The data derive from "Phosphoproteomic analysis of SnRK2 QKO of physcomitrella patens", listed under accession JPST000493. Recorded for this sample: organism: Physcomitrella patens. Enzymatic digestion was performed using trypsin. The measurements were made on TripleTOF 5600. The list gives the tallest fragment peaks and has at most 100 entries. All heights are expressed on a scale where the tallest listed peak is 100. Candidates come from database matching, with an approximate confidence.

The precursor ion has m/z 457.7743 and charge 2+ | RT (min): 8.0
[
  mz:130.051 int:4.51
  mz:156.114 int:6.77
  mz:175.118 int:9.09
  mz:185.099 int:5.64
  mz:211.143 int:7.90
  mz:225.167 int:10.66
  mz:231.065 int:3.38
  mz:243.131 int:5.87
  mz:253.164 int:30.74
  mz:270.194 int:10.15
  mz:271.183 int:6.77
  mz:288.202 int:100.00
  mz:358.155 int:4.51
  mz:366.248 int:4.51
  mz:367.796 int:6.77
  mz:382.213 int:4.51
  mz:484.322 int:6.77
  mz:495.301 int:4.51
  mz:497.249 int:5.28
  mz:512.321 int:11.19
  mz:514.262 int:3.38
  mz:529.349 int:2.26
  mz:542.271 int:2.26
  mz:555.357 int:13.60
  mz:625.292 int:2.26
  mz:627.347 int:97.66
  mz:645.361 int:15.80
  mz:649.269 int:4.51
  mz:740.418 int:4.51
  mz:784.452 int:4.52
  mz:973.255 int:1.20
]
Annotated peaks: 175.118 = y1, 253.164 = b2-NH3, 270.194 = b2, 288.202 = y2, 382.213 = b3-NH3, 484.322 = a4, 495.301 = b4-NH3, 512.321 = b4, 627.347 = b5, 645.361 = y5, 740.418 = b6
Likeliest peptide: RIEIDLR
Est. probability: 0.40
Close rivals: IRIEDIR, probability 0.15
Another sequence also explains some of the peaks.